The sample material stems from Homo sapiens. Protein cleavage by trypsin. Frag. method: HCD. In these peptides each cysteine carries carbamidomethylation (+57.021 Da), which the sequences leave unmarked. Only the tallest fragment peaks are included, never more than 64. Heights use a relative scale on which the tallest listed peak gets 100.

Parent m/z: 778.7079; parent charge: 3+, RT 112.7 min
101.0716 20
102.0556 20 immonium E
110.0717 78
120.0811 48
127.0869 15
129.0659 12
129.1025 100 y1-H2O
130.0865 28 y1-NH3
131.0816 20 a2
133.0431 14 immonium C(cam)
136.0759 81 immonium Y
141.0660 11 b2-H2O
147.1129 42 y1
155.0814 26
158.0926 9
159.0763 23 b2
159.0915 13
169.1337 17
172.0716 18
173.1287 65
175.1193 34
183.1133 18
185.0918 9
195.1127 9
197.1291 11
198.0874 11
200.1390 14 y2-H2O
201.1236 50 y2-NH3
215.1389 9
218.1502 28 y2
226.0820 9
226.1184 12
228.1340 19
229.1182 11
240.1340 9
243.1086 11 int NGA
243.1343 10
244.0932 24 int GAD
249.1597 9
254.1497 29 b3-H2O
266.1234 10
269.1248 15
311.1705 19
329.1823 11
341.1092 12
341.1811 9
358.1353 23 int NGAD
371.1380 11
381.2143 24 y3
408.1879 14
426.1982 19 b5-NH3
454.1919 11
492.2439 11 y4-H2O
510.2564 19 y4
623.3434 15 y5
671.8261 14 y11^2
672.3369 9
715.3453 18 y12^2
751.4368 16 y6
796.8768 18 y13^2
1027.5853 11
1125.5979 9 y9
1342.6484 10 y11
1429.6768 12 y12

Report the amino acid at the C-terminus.
Lysine (K).

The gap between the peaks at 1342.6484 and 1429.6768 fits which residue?
The two peaks differ by 87.0284; this matches serine (S), residue mass 87.0320.

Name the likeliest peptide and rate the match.
ASLNGADIYSGCCTLKIEYAK
P(correct): 0.99